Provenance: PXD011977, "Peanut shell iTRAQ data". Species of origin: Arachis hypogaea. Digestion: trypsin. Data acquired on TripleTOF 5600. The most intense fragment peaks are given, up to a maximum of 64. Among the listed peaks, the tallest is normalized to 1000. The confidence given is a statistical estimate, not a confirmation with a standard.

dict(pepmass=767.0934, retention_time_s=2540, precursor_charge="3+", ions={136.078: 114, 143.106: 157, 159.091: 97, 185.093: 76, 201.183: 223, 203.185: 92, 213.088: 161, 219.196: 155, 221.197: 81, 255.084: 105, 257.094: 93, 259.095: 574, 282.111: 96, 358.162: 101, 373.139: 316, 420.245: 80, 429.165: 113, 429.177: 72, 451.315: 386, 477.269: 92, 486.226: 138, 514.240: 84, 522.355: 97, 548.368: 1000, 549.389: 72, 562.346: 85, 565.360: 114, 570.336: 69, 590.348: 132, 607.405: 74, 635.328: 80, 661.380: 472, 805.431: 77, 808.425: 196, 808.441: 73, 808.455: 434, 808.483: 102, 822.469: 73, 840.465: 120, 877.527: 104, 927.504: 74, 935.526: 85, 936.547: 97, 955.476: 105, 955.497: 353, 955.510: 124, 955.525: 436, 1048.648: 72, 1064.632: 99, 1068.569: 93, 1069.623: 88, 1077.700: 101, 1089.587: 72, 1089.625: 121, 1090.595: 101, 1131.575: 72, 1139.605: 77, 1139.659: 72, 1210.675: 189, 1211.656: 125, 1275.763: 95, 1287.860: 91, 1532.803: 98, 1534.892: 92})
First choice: [+304.2054]-DGIAFFIAAPDSEIPK[+304.2054]
How sure: high, 99%
Modifications: an iTRAQ 8-plex tag on the N-terminus and an iTRAQ 8-plex tag on K16
Monoisotopic mass: 2298.2721 Da
Mass error: -6.0 ppm
Backbone bonds with an ion: 11 of 15
Precursor neutral mass: 2298.258 Da
Assignments:
y1	451.32
y2	548.37
y5	877.53
y7	1089.63
b1	420.25
b2	477.27
b3	590.35
b4	661.38
b5	808.46
b6	955.53
b8	1139.66
b9	1210.68
a3	562.35
int. PDSE	429.17